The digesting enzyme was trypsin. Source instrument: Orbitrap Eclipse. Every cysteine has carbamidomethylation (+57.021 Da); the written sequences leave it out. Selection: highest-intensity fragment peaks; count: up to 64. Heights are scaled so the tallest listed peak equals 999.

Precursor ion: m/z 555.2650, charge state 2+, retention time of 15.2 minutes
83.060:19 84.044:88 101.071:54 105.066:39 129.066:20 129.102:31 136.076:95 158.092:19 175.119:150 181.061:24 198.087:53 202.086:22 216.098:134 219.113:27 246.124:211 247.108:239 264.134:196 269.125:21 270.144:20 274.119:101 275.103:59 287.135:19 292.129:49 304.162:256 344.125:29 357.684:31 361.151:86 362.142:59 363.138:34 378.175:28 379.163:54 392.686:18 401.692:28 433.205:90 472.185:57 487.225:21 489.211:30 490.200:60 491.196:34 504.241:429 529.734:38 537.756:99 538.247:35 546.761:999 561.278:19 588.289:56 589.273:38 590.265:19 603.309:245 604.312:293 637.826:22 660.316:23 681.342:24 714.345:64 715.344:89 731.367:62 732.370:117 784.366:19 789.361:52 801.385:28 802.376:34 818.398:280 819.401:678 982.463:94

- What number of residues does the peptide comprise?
  9 residues in total.

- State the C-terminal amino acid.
  Arginine (R)

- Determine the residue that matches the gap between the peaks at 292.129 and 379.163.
  That is a gap of 87.034, so it matches serine (S) (residue mass 87.032).

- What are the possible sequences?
  QYSQVAEER
Assignment confidence: 99%

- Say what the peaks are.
  m/z 175.119: y1
m/z 304.162: y2
m/z 433.205: y3
m/z 504.241: y4
m/z 603.309: y5
m/z 731.367: y6
m/z 818.398: y7
m/z 292.129: b2
m/z 379.163: b3
m/z 158.092: y1-NH3
m/z 287.135: y2-NH3
m/z 714.345: y6-NH3
m/z 274.119: b2-H2O
m/z 275.103: b2-NH3
m/z 361.151: b3-H2O
m/z 489.211: b4-H2O
m/z 101.071: a1
m/z 264.134: a2
m/z 198.087: SQ-H2O internal
m/z 216.098: SQ internal
m/z 84.044: immonium E-H2O
m/z 136.076: immonium Y

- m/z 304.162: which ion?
  The peak at m/z 304.162 is y2: the last 2 residues (ER), charge 1+.

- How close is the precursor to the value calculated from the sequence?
  The error is +0.5 ppm relative to the theoretical m/z of 555.2647.

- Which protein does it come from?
  Small ribosomal subunit protein uS5c (KIW84_072995, A0A9D4ZVY5, Pisum sativum), residues 297 to 305.